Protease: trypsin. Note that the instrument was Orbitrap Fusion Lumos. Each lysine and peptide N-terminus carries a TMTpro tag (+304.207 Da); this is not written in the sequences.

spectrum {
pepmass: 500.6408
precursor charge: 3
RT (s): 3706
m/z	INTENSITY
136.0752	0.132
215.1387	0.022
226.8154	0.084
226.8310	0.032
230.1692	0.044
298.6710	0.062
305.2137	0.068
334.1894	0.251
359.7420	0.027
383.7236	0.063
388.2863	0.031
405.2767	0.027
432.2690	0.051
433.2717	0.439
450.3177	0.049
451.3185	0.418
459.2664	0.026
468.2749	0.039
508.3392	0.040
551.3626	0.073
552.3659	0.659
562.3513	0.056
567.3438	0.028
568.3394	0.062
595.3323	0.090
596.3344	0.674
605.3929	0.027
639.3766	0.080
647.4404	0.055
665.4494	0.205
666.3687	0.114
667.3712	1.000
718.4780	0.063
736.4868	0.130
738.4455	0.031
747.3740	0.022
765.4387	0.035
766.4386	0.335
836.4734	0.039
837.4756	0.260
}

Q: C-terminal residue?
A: K, lysine.

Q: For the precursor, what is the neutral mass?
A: 1498.901 Da, where the mass equals 3 times (m/z − 1.00728).

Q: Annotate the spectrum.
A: [(305.2137, "tag ion"), (359.7420, "y4++"), (433.2717, "y5++"), (451.3185, "y1"), (508.3392, "y2"), (605.3929, "y3"), (718.4780, "y4")]

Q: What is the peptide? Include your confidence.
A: TQTFIPGK
Estimated confidence: probable, 95%
Likely also present: QYAVALTK (3+), giving y2 552.3659, b2 596.3344, y3 665.4494, b3 667.3712, y4 736.4868, b4 766.4386, b5 837.4756